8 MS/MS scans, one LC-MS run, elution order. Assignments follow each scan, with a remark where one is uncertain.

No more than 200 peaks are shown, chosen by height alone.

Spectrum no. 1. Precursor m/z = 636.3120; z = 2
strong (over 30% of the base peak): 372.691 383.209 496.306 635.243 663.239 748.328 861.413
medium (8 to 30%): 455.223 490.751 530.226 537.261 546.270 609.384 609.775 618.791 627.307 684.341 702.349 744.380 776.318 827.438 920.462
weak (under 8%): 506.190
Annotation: [(383.209, "y3"), (496.306, "y4"), (609.384, "y5"), (455.223, "y7(2+)"), (490.751, "y8(2+)"), (663.239, "b5"), (776.318, "b6"), (744.380, "y6-18"), (372.691, "y6-18(2+)"), (546.270, "y9-17(2+)"), (635.243, "a5"), (748.328, "a6"), (627.307, "precursor-18(2+)")]
Best candidate: YQAFELIHAR plus an aluminium ion in place of three protons (+23.958 Da), site not determined, 0.90

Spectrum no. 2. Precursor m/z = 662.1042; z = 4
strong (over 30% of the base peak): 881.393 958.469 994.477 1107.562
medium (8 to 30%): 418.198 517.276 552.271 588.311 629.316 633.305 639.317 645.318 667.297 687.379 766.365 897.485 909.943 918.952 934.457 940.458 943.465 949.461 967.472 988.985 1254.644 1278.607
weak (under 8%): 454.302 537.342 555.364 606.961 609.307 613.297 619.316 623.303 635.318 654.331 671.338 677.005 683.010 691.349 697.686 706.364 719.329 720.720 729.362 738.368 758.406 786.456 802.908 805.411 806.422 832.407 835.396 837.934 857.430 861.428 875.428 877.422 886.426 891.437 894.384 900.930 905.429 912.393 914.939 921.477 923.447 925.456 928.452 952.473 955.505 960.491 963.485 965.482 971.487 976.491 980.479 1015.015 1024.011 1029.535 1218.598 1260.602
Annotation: [(418.198, "y4"), (517.276, "y5"), (588.311, "y6"), (687.379, "y7"), (786.456, "y8"), (1278.607, "y13"), (697.686, "y21(3+)"), (1029.535, "b21(2+)"), (1260.602, "y13-18"), (738.368, "y15-18(2+)"), (980.479, "y20-18(2+)"), (537.342, "b6-18"), (921.477, "b19-18(2+)"), (971.487, "b20-17(2+)")]
Best candidate: TLGGILLPSTAQSKPQGGEVVAVGEGR with an aluminium ion in place of three protons (+23.958 Da); the site is not settled, 0.40; or other, 0.60

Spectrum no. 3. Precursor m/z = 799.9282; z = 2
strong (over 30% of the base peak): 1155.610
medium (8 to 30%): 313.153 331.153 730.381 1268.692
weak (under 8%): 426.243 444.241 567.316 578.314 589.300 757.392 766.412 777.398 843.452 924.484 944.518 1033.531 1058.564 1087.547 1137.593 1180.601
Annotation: [(567.316, "y5"), (730.381, "y6"), (843.452, "y7"), (944.518, "y8"), (1058.564, "y9"), (1155.610, "y10"), (578.314, "y10(2+)"), (1268.692, "y11"), (444.241, "b4"), (1137.593, "y10-18"), (313.153, "b3-18"), (426.243, "b4-18"), (589.300, "int(PNTLY)")]
Best candidate: TTQLPNTLYSVSFK, 0.99
Monoisotopic mass: 1597.8352 Da | Share of listed intensity explained: 82%

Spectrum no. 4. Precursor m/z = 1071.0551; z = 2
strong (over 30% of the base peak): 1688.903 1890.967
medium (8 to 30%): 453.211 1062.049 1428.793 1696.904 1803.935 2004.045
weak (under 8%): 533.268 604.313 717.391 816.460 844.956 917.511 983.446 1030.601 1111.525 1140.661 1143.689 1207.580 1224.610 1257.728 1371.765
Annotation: [(533.268, "y5"), (604.313, "y6"), (717.391, "y7"), (816.460, "y8"), (917.511, "y9"), (1030.601, "y10"), (1143.689, "y11"), (1257.728, "y12"), (1371.765, "y13"), (1428.793, "y14"), (1688.903, "y16"), (844.956, "y16(2+)"), (1803.935, "y17"), (1890.967, "y18"), (2004.045, "y19"), (453.211, "b4"), (1111.525, "b10"), (1224.610, "b11"), (1207.580, "b11-17"), (1062.049, "precursor-18(2+)")]
Best candidate: HLSDP[Oxidation]FGNNLLTVIAGTAER, 0.75; or other, 0.25

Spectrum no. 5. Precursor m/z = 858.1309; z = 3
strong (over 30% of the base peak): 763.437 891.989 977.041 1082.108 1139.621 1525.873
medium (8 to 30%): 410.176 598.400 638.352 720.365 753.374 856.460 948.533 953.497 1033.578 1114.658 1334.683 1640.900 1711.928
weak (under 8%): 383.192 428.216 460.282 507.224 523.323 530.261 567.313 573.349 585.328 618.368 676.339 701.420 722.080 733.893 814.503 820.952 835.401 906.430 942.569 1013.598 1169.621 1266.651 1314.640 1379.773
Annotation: [(460.282, "y4"), (701.420, "y6"), (814.503, "y7"), (942.569, "y8"), (1013.598, "y9"), (1114.658, "y10"), (1525.873, "y13"), (763.437, "y13(2+)"), (1640.900, "y14"), (820.952, "y14(2+)"), (1711.928, "y15"), (856.460, "y15(2+)"), (891.989, "y16(2+)"), (948.533, "y17(2+)"), (977.041, "y18(2+)"), (1033.578, "y19(2+)"), (1082.108, "y20(2+)"), (1139.621, "y21(2+)"), (410.176, "b3"), (507.224, "b4"), (383.192, "int(DPLG)"), (523.323, "int(PLGLAA)")]
Best candidate: FFDPLGLAADPEK[Carbamidomethyl]TAQLQLAEIK, 0.60; or FFDPLGLAADPE[Carbamidomethyl]KTAQLQLAEIK, 0.10; or other, 0.30
Localization is not certain.

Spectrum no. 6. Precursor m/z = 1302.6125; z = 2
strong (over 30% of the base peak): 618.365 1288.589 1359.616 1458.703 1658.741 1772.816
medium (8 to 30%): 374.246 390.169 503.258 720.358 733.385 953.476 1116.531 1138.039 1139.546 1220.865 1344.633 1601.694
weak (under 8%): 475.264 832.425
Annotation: [(374.246, "y4"), (618.365, "y6"), (733.385, "y7"), (953.476, "y9"), (1116.531, "y10"), (1288.589, "y12"), (1359.616, "y13"), (1458.703, "y14"), (1658.741, "y16"), (1772.816, "y17"), (1138.039, "y21(2+)"), (832.425, "b7"), (390.169, "int(PEY)")]
Best candidate: SEIPEYLNGE[Methyl]VAGDYGYDPFGLGK, 0.40; or other, 0.60

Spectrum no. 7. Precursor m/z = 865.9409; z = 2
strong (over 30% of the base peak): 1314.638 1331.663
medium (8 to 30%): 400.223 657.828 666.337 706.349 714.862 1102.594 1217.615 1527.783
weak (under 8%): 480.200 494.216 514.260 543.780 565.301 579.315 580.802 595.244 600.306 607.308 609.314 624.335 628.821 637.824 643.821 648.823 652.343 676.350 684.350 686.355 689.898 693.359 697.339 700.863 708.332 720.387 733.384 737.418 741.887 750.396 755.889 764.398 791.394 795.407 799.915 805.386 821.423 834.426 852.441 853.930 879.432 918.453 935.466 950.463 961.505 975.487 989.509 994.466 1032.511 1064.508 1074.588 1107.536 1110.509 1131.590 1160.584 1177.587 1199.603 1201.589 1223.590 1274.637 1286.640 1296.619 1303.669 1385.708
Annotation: [(400.223, "y4"), (514.260, "y5"), (879.432, "y8"), (994.466, "y9"), (1107.536, "y10"), (624.335, "b6"), (737.418, "b7"), (852.441, "b8"), (989.509, "b9"), (1102.594, "b10"), (1217.615, "b11"), (609.314, "b11(2+)"), (1331.663, "b12"), (666.337, "b12(2+)"), (714.862, "b13(2+)"), (1527.783, "b14"), (764.398, "b14(2+)"), (799.915, "b15(2+)"), (607.308, "b6-17"), (720.387, "b7-17"), (834.426, "b8-18"), (1199.603, "b11-18"), (600.306, "b11-18(2+)"), (1314.638, "b12-17"), (657.828, "b12-17(2+)"), (706.349, "b13-17(2+)"), (755.889, "b14-17(2+)"), (791.394, "b15-17(2+)"), (1303.669, "a12")]
Best candidate: GPLENLLDHLDNPVAN, 0.99
Monoisotopic mass: 1729.8635 Da | Share of listed intensity explained: 68%

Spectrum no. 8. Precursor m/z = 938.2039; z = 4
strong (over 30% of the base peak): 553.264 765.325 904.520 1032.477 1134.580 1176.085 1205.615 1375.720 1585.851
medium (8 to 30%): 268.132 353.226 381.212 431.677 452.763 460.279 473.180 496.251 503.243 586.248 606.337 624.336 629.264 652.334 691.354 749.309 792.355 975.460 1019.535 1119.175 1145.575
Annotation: [(460.279, "y4"), (904.520, "y8"), (452.763, "y8(2+)"), (1019.535, "y9"), (1134.580, "y10"), (1205.615, "y11"), (1375.720, "y13"), (1585.851, "y15"), (268.132, "b3"), (381.212, "b4"), (496.251, "b5"), (553.264, "b6"), (652.334, "b7"), (691.354, "b8-18"), (624.336, "a7")]
Best candidate: IN[Ammonia-loss]GLDGVGEGNDLYPGGQYFDPLGLADDPVTFAELK, 0.35; or other, 0.65

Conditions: Organism(s): Arabidopsis thaliana. Sample conditions: strain: Col-0; time: 2.5 weeks growth; medium: soil, 16 hour photoperiod. The proteins underwent trypsin digestion. The experiment used Q Exactive as its mass spectrometer.